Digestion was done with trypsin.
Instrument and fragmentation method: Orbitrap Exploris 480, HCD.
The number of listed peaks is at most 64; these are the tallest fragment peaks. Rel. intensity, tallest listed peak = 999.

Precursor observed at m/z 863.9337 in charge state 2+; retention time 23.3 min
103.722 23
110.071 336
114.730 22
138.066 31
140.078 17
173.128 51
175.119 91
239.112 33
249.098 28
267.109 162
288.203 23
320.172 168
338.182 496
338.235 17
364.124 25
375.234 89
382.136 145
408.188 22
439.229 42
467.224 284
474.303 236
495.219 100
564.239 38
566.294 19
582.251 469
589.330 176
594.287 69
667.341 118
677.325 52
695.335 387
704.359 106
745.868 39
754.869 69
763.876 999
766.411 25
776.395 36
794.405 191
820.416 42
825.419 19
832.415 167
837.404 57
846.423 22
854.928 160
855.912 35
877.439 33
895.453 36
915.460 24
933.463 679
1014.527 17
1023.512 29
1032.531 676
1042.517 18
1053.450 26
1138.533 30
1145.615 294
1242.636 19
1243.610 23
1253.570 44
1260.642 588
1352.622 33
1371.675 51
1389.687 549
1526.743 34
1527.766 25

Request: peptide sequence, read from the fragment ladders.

Neutral mass 1725.853 Da (precursor m/z 863.9337, 2+).

The y ions, taken from the C-terminus, build up from water plus a proton (19.018):
y1 175.119: +156.101 = R
y2 288.203: +113.084 = L/I
y3 375.234: +87.031 = S
y4 474.303: +99.069 = V
y5 589.330: +115.027 = D
y6 704.359: +115.029 = D
y7 832.415: +128.056 = Q
y8 933.463: +101.048 = T
y9 1032.531: +99.068 = V
y10 1145.615: +113.084 = L/I
y11 1260.642: +115.027 = D
y12 1389.687: +129.045 = E
y13 1526.743: +137.056 = H
From the end of the y ladder to the whole peptide (MH+): 200.12 = a gap, perhaps L/I + S, or T + V

b-ion ladder, read starting at the N-terminus, from a single proton (1.007):
b(n) 338.182: +337.175 = a gap that this step does not resolve
b(n) 467.224: +129.042 = E
b(n) 582.251: +115.027 = D
b(n) 695.335: +113.084 = L/I
b(n) 794.405: +99.070 = V
b(n) 895.453: +101.048 = T
b(n) 1023.512: +128.059 = Q
b(n) 1138.533: +115.021 = D
b(n) 1253.570: +115.037 = D
b(n) 1352.622: +99.052 = V
Step from the last b ion to MH+ less water: 356.23 = a gap that this step does not resolve

Result: <gap 200.12>HEDLVTQDDVSLR, incomplete where a mass is shown. Leu and Ile weigh the same, so both are written L.

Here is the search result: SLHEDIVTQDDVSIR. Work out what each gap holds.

Gap 200.12 -> SL (200.116)
The whole peptide comes to 1725.853 Da, against 1725.853 measured.

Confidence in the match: 99%
Annotation: 110.07 [Imm-H]; 173.13 [a2]; 175.12 [y1]; 239.11 [int(HE-CO)]; 249.10 [int(HE-H2O)]; 267.11 [int(HE)]; 288.20 [y2]; 320.17 [b3-H2O]; 338.18 [b3]; 364.12 [int(HED-H2O)]; 375.23 [y3]; 382.14 [int(HED)]; 439.23 [b8-H2O^2+]; 467.22 [b4]; 474.30 [y4]; 495.22 [int(LHED)]; 564.24 [b5-H2O]; 582.25 [b5]; 589.33 [y5]; 667.34 [a6]; 677.33 [b6-H2O]; 695.34 [b6]; 704.36 [y6]; 754.87 [y13-H2O^2+]; 763.88 [y13^2+]; 766.41 [a7]; 776.40 [b7-H2O]; 794.41 [b7]; 820.42 [y14^2+]; 832.42 [y7]; 854.93 [parent-H2O^2+]; 877.44 [b8-H2O]; 895.45 [b8]; 915.46 [y8-H2O]; 933.46 [y8]; 1014.53 [y9-H2O]; 1023.51 [b9]; 1032.53 [y9]; 1138.53 [b10]; 1145.62 [y10]; 1242.64 [y11-H2O]; 1243.61 [y11-NH3]; 1253.57 [b11]; 1260.64 [y11]; 1352.62 [b12]; 1371.68 [y12-H2O]; 1389.69 [y12]; 1526.74 [y13]